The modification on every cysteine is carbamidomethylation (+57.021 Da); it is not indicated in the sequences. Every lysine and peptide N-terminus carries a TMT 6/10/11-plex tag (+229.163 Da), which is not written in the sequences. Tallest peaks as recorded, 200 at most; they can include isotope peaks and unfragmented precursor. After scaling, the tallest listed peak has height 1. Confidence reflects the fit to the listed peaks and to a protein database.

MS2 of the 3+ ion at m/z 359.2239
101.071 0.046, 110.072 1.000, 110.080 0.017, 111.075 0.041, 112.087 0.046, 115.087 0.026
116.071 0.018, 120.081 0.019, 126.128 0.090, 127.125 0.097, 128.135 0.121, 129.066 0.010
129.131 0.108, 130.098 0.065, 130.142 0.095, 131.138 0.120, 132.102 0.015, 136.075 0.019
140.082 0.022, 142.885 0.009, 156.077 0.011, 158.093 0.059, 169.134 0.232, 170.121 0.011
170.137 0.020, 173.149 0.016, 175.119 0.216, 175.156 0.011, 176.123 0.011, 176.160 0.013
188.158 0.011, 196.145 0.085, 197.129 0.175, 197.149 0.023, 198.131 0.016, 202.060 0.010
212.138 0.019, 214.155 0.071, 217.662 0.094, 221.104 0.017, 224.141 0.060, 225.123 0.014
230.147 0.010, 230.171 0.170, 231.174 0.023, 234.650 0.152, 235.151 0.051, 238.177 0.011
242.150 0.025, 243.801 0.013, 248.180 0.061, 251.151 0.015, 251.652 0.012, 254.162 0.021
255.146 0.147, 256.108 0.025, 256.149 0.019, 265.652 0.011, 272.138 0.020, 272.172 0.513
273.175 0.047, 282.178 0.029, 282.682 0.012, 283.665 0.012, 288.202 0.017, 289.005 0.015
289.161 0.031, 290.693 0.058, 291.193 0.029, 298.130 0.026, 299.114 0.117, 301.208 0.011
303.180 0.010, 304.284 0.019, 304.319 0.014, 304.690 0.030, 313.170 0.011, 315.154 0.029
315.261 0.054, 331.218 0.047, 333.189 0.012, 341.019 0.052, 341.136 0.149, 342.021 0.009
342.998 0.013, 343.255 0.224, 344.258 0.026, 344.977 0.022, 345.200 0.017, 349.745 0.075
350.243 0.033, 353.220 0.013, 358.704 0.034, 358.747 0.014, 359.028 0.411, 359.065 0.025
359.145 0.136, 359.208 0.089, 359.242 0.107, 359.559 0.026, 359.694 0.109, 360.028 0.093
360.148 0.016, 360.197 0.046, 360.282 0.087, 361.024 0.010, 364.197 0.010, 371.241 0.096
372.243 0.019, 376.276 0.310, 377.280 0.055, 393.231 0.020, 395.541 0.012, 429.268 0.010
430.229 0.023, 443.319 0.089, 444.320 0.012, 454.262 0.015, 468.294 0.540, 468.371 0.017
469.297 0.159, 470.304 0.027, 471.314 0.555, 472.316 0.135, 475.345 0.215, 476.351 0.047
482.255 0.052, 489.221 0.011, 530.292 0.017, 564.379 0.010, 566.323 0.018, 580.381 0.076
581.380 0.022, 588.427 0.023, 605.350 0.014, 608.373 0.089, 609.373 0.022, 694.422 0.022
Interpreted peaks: 175.119 is y1 +R, 272.172 is y2 +P, 371.241 is y3 +V, 468.294 is y4 +P, 234.650 is y4++, 605.350 is y5 +H, 303.180 is y5++, 343.255 is b1 +L, 471.314 is b2 +Q, 608.373 is b3 +H, 304.690 is b3++, 353.220 is b4++ +P, 158.093 is y1-NH3, 254.162 is y2-H2O, 255.146 is y2-NH3, 315.261 is a1, 443.319 is a2, 580.381 is a3, 169.134 is internal PV-CO, 197.129 is internal PV, 101.071 is imm. Q, 110.072 is imm. H, 112.087 is imm. R-NH3, 230.171 is cleaved tag, 126.128 is reporter ion, 127.125 is reporter ion, 128.135 is reporter ion, 129.131 is reporter ion, 130.142 is reporter ion, 131.138 is reporter ion, 111.075 is imm. H M+1, 170.137 is internal PV-CO M+1, 176.123 is y1 M+1, 198.131 is internal PV M+1, 231.174 is cleaved tag M+1, 235.151 is y4++ M+1, 256.149 is y2-NH3 M+1, 273.175 is y2 M+1, 344.258 is b1 M+1, 372.243 is y3 M+1, 444.320 is a2 M+1, 469.297 is y4 M+1, 470.304 is y4 M+2, 472.316 is b2 M+1, 581.380 is a3 M+1, 609.373 is b3 M+1
First choice: LQHPVPR - 99%
Calculated mass: 1074.6501 Da
Mass error: -0.2 ppm
Cleavages seen: 6 of 6
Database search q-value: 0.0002
Protein match: Transforming, acidic coiled-coil containing protein 2 (Tacc2, A0A0G2K598)
Protein's organism: Rattus norvegicus
Measured neutral mass: 1074.650 Da

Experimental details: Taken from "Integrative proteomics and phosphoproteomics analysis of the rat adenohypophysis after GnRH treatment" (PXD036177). Organism: Rattus norvegicus. Recorded for this sample: material: adenohypophysis; multiplexed conditions: negative control and GnRH (gonadorelin) treated. Digest: trypsin. Acquisition details: instrument Q Exactive HF, fragmentation HCD.